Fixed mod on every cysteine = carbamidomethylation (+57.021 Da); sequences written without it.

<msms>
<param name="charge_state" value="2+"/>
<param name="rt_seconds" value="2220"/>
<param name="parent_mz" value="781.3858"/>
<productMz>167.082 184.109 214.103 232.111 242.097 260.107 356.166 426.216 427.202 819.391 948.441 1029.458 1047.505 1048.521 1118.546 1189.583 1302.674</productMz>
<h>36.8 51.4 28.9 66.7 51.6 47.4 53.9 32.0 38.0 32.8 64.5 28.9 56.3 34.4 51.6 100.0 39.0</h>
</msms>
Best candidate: QMIAAVEEAAQASSR - probable, 90%
PTMs: none | Monoisotopic mass: 1560.7566 Da | Error: +0.3 ppm | Explained intensity: 78% | Bond coverage: 6 of 14 | Order not shown by the fragments: Q1-M2, E8-R15
Interpreted peaks: 232.11 a2, 242.10 b2-H2O, 260.11 b2, 356.17 b3-NH3, 426.22 b4-H2O, 427.20 b4-NH3, 819.39 y8, 948.44 y9, 1047.51 y10, 1118.55 y11, 1189.58 y12, 1302.67 y13

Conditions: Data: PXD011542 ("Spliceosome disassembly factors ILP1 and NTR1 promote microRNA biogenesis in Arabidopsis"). The sample was taken from Arabidopsis thaliana. The proteins had been digested by trypsin. Recorded with HCD fragmentation (instrument: LTQ Orbitrap Elite).